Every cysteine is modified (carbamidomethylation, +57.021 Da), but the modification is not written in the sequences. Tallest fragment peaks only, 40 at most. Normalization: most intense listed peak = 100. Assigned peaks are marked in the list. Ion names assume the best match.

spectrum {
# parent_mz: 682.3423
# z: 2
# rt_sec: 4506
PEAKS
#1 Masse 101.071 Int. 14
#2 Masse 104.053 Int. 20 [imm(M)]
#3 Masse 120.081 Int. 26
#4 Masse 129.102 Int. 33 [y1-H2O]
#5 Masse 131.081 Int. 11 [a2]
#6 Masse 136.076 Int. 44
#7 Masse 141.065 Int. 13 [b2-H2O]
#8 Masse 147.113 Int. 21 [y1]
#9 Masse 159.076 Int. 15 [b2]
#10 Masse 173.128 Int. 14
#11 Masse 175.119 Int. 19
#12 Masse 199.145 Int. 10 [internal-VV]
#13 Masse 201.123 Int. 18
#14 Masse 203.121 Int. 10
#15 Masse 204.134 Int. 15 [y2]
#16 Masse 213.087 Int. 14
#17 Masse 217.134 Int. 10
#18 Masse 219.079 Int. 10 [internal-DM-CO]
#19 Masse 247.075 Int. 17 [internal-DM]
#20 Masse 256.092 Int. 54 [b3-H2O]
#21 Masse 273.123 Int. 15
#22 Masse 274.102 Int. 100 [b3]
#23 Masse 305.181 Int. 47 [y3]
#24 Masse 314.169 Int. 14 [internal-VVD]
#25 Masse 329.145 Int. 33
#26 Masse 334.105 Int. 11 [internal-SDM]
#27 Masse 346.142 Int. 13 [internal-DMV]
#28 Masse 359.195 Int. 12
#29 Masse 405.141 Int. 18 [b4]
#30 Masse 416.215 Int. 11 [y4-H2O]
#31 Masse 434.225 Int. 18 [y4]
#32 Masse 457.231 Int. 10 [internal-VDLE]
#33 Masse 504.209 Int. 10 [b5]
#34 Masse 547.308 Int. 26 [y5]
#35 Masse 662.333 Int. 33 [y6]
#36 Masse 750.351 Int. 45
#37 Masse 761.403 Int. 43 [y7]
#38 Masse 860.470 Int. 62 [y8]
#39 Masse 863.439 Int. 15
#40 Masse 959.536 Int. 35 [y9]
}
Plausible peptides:
- ASDMVVVDLETGK	99%
Modifications: none; Chemical formula: C57H98N14O22S; Theoretical neutral mass: 1362.6701 Da; Error: -0.0 ppm; Share of listed intensity explained: 70%; Cleavages seen: 11 of 12; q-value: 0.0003; Order taken from the database: A1-S2

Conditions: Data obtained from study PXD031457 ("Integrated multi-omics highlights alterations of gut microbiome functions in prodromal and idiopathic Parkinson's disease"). The sample: organism: human gut metagenome; material: feces. Peptides were produced with trypsin as the protease. The data come from Q Exactive HF.